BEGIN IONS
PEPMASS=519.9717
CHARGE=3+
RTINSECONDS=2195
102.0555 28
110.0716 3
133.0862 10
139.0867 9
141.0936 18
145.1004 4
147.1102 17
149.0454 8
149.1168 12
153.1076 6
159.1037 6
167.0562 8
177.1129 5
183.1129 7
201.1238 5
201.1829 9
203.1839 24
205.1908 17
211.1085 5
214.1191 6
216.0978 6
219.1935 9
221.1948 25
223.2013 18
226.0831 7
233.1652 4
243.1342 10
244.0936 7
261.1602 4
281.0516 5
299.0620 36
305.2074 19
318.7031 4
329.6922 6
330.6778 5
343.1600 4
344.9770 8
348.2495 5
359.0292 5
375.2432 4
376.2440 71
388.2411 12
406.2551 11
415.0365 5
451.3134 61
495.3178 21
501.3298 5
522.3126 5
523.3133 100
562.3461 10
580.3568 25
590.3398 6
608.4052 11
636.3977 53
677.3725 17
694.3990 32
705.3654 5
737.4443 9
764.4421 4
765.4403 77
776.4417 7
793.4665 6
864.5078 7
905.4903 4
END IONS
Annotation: 102.0555 is imm(E); 214.1191 is internal VN; 233.1652 is internal FL-CO; 243.1342 is internal LE; 261.1602 is internal FL; 343.1600 is internal EVN; 348.2495 is a1; 376.2440 is b1; 451.3134 is y1; 495.3178 is a2; 523.3133 is b2; 562.3461 is y2-H2O; 580.3568 is y2; 608.4052 is a3; 636.3977 is b3; 677.3725 is y3-NH3; 694.3990 is y3; 737.4443 is a4; 765.4403 is b4; 776.4417 is y4-NH3; 793.4665 is y4; 864.5078 is b5; 905.4903 is y5-NH3
Best hit: [iTRAQ8plex]-AFLEVNEK[iTRAQ8plex] [99%]
Mods: an iTRAQ 8-plex tag on the N-terminus and an iTRAQ 8-plex tag on K8 | Explained intensity: 59% | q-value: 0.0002 | Observed mass: 1556.893 Da | Order not shown by the fragments: none

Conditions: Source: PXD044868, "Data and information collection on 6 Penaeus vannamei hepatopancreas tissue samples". The biological source of the sample is Penaeus vannamei. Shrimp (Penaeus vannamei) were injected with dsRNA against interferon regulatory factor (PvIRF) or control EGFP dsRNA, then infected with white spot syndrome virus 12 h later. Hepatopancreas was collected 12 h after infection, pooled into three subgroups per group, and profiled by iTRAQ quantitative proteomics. Recorded for this sample: material: hepatopancreas; treatment: white spot syndrome virus infection; time: 12 h post infection. The proteins underwent trypsin digestion. The spectra were recorded on Q Exactive HF.